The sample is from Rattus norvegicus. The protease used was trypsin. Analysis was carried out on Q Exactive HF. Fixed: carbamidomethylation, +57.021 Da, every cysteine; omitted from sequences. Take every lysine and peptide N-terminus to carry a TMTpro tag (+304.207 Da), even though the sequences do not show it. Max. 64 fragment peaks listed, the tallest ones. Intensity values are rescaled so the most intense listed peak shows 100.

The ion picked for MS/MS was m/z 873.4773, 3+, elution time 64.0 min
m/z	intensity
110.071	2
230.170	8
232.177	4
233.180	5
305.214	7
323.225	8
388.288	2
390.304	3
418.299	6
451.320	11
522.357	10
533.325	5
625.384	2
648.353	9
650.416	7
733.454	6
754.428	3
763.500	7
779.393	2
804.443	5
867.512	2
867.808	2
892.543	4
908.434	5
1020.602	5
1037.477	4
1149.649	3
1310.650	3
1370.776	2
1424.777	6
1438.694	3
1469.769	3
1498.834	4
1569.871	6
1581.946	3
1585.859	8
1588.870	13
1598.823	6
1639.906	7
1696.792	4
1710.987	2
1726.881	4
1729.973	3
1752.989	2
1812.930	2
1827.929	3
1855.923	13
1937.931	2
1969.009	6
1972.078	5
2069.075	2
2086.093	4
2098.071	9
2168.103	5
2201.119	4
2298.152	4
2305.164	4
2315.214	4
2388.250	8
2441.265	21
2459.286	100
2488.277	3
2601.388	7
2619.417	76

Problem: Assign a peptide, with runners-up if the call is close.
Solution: IDDMEEKEQELQAK
Chance of being right: 99%

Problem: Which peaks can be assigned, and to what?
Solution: 305.214 is whole tag, 390.304 is a1, 418.299 is b1, 451.320 is y1, 522.357 is y2, 533.325 is b2, 648.353 is b3, 650.416 is y3, 763.500 is y4, 779.393 is b4, 867.808 is parent-NH3+++, 892.543 is y5, 908.434 is b5, 1020.602 is y6, 1037.477 is b6, 1149.649 is y7, 1469.769 is b7, 1581.946 is y8, 1598.823 is b8, 1710.987 is y9, 1726.881 is b9, 1827.929 is a10, 1855.923 is b10, 1969.009 is b11, 2069.075 is y12-NH3, 2086.093 is y12, 2168.103 is b13, 2201.119 is y13

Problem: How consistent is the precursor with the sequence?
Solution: theoretical_mz=873.4770; error=+0.4 ppm.

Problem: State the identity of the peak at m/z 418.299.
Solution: The ion b1 accounts for m/z 418.299: the first residue (I), charge 1+.